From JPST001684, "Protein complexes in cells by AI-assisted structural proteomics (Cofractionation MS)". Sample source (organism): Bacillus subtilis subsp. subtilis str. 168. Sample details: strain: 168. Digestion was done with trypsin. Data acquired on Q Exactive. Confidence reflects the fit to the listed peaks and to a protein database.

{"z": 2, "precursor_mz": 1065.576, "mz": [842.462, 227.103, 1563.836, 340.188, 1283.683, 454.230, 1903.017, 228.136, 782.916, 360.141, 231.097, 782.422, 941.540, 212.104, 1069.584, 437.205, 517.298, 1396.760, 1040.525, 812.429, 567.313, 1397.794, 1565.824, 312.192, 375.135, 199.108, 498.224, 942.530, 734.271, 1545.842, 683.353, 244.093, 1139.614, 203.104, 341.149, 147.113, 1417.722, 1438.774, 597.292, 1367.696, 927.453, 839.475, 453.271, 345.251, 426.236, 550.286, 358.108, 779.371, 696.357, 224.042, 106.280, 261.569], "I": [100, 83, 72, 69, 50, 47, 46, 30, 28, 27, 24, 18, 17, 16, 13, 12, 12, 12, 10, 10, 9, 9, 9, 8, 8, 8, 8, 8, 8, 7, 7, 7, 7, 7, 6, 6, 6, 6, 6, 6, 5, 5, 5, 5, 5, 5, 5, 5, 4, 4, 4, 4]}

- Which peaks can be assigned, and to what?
  147.113 → y1
812.429 → y7
927.453 → y8
1040.525 → y9
1139.614 → y10
1563.836 → y14
782.422 → y14(2+)
1903.017 → y17
228.136 → b2
454.230 → b4
567.313 → b5
1545.842 → y14-18
437.205 → b4-17
550.286 → b5-17
1438.774 → b13-17
426.236 → a4
340.188 → PEI internal
782.916 → y14(2+)+i

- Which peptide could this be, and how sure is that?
  INPEIPVDLVIDHSVQVDK, high, 99%

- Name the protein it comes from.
  Aconitate hydratase A (citB, P09339), residues 124 to 142.

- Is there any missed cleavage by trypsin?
  Zero.

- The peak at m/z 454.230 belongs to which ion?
  For m/z 454.230, the assignment is b4: the first 4 residues (INPE), charge 1+.